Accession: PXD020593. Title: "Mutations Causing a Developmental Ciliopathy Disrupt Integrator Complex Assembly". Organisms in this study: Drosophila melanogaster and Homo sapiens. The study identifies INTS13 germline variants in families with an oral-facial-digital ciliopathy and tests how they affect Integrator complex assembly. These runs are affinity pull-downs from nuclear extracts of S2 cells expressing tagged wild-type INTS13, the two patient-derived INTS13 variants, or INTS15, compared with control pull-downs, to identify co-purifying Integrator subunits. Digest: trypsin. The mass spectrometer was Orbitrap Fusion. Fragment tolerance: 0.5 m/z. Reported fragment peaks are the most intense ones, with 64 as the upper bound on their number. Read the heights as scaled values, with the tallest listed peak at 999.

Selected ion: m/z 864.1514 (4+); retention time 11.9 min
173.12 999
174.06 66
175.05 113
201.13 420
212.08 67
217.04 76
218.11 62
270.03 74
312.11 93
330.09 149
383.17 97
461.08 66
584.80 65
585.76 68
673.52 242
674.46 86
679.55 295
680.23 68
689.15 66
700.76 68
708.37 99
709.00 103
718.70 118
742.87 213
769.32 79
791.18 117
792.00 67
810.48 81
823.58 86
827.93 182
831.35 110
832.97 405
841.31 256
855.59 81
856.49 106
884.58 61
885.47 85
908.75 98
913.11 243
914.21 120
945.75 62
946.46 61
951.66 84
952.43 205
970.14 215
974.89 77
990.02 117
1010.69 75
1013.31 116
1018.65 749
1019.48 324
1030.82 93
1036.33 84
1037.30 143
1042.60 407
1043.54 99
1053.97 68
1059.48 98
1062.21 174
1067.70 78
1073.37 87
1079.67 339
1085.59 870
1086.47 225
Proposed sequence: TVEASIENEKETSPNGSGSTSSLNQHNQSQHR
Conf.: 99%
Elemental formula: C137H221N47O58 | Precursor mass error: -0.7 ppm | Explained intensity: 48% | Cleavages seen: 11 of 31 | Measured neutral mass: 3452.576 Da | Residues whose order the peaks leave open: T1-V2, A4-E9, K10-T12, S17-H26, N27-Q30
Fragment assignments: a2 (173.12), y1 (175.05), b2 (201.13), y2 (312.11), b3 (330.09), b4-H2O (383.17), y19^3 (679.55), y6 (769.32), y23^3 (827.93), y16^2 (884.58), y17^2 (913.11), y18^2 (970.14), y19^2 (1018.65), y29^3 (1042.60), y20^2 (1062.21), y30^3 (1085.59)